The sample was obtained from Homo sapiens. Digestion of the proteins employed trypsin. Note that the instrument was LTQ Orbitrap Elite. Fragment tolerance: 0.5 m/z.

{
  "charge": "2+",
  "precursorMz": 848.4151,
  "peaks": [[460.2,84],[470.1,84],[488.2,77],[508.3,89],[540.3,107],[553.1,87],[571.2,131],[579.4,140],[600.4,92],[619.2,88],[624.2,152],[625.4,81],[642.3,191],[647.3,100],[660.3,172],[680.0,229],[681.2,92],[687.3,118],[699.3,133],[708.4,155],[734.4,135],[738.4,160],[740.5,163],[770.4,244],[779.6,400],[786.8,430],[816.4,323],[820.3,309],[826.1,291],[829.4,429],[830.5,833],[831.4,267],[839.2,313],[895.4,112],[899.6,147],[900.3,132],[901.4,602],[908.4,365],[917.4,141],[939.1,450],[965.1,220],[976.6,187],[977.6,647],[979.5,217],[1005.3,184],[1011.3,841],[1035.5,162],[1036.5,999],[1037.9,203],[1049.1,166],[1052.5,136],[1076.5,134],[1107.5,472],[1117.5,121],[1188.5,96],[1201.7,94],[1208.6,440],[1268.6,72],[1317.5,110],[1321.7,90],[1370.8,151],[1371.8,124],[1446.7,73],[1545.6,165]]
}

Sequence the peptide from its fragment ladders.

Neutral precursor mass: 1694.816 Da, from m/z 848.4151 at charge 2+.

y series, read from the C-terminus, beginning at water plus a proton (19.018):
y? 508.3: +489.3 = unidentified residues
y? 579.4: +71.1 = A
y? 708.4: +129.0 = E
y? 779.6: +71.2 = A
y? 908.4: +128.8 = E
y? 979.5: +71.1 = A
y? 1036.5: +57.0 = G
y? 1107.5: +71.0 = A
y? 1208.6: +101.1 = T
y? 1321.7: +113.1 = L/I
Final y -> MH+: 374.1 = unidentified residues

The b series goes from the N-terminus, and its starting value is a proton (1.007):
b? 488.2: +487.2 = unidentified residues
b? 660.3: +172.1 = a gap that fits A + T, or D + G (order open)
b? 917.4: +257.1 = a gap that fits A + W, or C(+57.02) + P, or E + K/Q, or R + T (order open)
b? 1117.5: +200.1 = a gap that fits A + E, or L/I + S, or T + V (order open)
b? 1188.5: +71.0 = A
b? 1317.5: +129.0 = E
b? 1446.7: +129.2 = E
b? 1545.6: +98.9 = V
Final b -> MH+ less water: 132.2 = unidentified residues

Reading, N- to C-terminus: [gap 374.1]LTAGAEAEAEEV[gap 132.2] (unresolved stretches are given as masses). Leu and Ile weigh the same, so both are written L.

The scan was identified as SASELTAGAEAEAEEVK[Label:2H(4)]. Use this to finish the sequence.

SASE accounts for the 374.1 gap (calc. 374.144).
K[Label:2H(4)] accounts for the 132.2 gap (calc. 132.120).
Whole peptide: calculated 1694.815 Da, measured 1694.816.

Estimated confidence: 99%
Fragment assignments: 460.2 is a5, 470.1 is b5-H2O, 488.2 is b5, 508.3 is y4, 579.4 is y5, 642.3 is b7-H2O, 660.3 is b7, 699.3 is b8-H2O, 708.4 is y6, 770.4 is b9-H2O, 779.6 is y7, 839.2 is p-H2O^2+, 908.4 is y8, 917.4 is b10, 979.5 is y9, 1036.5 is y10, 1107.5 is y11, 1117.5 is b12, 1188.5 is b13, 1208.6 is y12, 1317.5 is b14, 1321.7 is y13, 1446.7 is b15, 1545.6 is b16